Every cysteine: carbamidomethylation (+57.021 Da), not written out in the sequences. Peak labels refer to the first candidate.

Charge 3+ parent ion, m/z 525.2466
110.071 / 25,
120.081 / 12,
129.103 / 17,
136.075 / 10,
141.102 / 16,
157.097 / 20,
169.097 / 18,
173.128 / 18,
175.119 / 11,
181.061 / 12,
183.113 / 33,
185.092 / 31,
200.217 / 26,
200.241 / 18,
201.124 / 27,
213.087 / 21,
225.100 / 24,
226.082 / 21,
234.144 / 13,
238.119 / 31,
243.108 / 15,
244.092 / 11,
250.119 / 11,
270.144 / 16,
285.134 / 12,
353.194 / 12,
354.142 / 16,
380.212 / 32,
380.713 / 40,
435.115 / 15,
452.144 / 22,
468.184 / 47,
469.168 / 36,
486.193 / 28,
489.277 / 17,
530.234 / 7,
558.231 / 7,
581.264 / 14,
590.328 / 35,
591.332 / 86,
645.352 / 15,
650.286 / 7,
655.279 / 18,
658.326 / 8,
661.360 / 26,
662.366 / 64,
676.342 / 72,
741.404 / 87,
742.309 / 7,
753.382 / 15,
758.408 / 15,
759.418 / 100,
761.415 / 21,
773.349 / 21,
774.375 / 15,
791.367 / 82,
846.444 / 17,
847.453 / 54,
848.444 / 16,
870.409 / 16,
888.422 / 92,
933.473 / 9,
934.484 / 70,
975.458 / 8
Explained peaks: 110.071 -> H immonium; 120.081 -> F immonium; 129.103 -> y1-H2O; 225.100 -> b2-H2O; 226.082 -> b2-NH3; 234.144 -> y2; 243.108 -> b2; 353.194 -> y3-H2O; 354.142 -> b3-NH3; 468.184 -> b4-H2O; 469.168 -> b4-NH3; 486.193 -> b4; 581.264 -> b5-H2O; 655.279 -> PDGTFH internal; 658.326 -> y6-H2O; 676.342 -> y6; 773.349 -> y7-H2O; 791.367 -> y7; 870.409 -> y8-H2O; 888.422 -> y8; 975.458 -> y9
Candidate peptides: {"QNQDISPDGTFHSK": 0.99}
Modified residues: none | Calculated monoisotopic mass: 1572.7168 Da | Error: +0.7 ppm | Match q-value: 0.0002 | Species: Apis mellifera | Measured neutral mass: 1572.718 Da

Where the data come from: Source organism: Apis mellifera. Proteolysis: trypsin. Mass spectrometer used: Q Exactive.